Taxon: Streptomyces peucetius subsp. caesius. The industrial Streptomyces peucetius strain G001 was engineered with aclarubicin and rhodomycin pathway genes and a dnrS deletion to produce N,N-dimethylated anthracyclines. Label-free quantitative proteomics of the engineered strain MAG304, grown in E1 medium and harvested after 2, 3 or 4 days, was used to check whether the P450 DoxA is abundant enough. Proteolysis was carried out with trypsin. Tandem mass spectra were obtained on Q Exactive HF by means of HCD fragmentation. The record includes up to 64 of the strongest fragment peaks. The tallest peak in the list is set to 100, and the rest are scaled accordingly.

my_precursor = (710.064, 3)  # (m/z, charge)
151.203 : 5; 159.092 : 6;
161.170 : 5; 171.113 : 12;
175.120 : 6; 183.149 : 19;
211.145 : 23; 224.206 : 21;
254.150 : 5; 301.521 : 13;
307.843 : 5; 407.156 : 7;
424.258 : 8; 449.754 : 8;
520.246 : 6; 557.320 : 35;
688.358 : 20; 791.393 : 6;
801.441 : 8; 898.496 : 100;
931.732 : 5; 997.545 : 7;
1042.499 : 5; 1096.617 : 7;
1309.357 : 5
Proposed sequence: GIATVYQDLAVVPLMPVWR
Reliability: probable, 90%
Modified residues: none | Calculated mass: 2127.1551 Da | Explained intensity: 75% | Protein: ATP-binding cassette domain-containing protein (OGH68_30690, A0ABY6IEG1) | Location: 80-98 | Taxon: Streptomyces peucetius | Order not fixed by the main ion series: G1-I2, A3-A10, P16-W18
Assignments:
| m/z | ion |
|---|---|
| 175.120 | y1 |
| 557.320 | y4 |
| 688.358 | y5 |
| 801.441 | y6 |
| 898.496 | y7 |
| 449.754 | y7++ |
| 1096.617 | y9 |
| 171.113 | b2 |
| 424.258 | b5-H2O |
| 183.149 | internal-PL-CO |
| 211.145 | internal-PL |
| 407.156 | internal-YQD |
| 159.092 | imm(W) |